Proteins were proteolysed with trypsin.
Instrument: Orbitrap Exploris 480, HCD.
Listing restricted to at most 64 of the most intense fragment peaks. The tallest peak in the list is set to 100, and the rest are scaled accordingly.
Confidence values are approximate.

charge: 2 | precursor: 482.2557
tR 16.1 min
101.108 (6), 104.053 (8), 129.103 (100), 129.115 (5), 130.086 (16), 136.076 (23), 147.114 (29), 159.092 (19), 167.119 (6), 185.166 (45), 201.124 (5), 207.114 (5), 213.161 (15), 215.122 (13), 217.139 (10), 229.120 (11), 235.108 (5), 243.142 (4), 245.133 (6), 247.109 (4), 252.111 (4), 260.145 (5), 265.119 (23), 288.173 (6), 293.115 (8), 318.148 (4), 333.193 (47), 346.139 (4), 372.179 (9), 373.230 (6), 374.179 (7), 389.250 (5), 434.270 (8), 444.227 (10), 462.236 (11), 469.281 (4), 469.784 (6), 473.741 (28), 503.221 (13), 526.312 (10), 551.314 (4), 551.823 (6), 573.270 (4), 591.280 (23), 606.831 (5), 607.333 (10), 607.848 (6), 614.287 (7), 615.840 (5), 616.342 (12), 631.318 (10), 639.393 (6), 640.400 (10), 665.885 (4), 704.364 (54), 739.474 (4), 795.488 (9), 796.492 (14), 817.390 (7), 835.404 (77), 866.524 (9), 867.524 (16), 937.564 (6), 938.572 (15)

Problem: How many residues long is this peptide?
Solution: A total of 7 residues.

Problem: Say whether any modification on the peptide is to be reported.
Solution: Nope.

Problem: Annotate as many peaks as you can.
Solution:
- y1-18, 129.103
- y6, 835.404
- y5, 704.364
- y2, 333.193
- y1, 147.114
- prec-17^2, 473.741
- y4, 591.280
- immonium W, 159.092
- y1-17, 130.086
- MIEE internal, 503.221
- y3, 462.236
- y3-18, 444.227
- b5, 631.318
- MI-28 internal, 217.139
- IEE internal, 372.179
- immonium M, 104.053
- b5-17, 614.287
- b6, 817.390
- MI internal, 245.133
- a1, 101.108
- b3, 373.230
- b2, 260.145
- y4-18, 573.270

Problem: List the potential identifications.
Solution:
* KMIEEWK	firm, 99%
Further peaks fit a co-eluting peptide: IVEYAAGVLHNKK, 3+, precursor 481.28. Ions: b2 213.161, y3 389.250, y4 526.312, y5 639.393, y7 795.488, y8 866.524, y9 937.564